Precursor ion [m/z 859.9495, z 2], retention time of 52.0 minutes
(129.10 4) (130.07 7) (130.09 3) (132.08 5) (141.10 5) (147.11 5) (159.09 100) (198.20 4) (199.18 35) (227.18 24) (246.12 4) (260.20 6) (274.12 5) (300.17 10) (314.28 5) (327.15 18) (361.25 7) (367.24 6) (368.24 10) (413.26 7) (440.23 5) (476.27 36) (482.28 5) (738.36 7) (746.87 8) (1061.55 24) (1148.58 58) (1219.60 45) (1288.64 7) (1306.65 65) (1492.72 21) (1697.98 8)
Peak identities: y1+ +K 147.11, y2+ +L 260.20, y3+ +T 361.25, y4+ +D 476.27, y9+ 1061.55, y10+ +S 1148.58, y11+ +A 1219.60, y12+ +S 1306.65, y13+ +W 1492.72, y13++ 746.87, b2+ +IL 227.18, b3+ +W 413.26, y1-H2O+ 129.10, y1-NH3+ 130.09, y12-H2O+ 1288.64, y13-NH3++ 738.36, b4-H2O+ 482.28, a2+ 199.18, internal WS-CO 246.12, internal WS 274.12, internal LW 300.17, imm W 159.09
ID: ILWSASEEDLVDTLK (prob. 99%)
PTMs: none
Formula: C77H123N17O27
Share of listed intensity explained: 87%
Source protein: Sorting nexin-7 (SNX7, Q9UNH6)
Observed mass: 1717.884 Da
Order not shown by the fragments: E7-V11

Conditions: Biological source: Homo sapiens. Peptide fragmentation: HCD.